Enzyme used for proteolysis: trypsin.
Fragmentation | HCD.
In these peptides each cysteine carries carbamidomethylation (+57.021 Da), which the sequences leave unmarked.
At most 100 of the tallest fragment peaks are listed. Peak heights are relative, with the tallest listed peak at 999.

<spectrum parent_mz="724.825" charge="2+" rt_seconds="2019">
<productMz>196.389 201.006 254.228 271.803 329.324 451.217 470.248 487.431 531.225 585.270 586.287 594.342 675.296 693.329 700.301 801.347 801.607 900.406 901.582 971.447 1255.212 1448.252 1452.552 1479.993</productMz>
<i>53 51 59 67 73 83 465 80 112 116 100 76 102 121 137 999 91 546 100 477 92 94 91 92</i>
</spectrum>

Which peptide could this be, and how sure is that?
VSGSM(ox)AVTDDHSAR
Certainty: high
Close rivals: none close

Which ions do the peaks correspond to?
470.248 (y4); 531.225 (b6-H2O); 585.270 (y5); 675.296 (y13^2+); 700.301 (y6); 801.347 (y7); 900.406 (y8); 971.447 (y9)

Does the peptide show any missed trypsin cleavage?
Missed sites: 0.

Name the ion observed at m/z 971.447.
The annotation at m/z 971.447 is y9, which stands for the last 9 residues (AVTDDHSAR), charge 1+.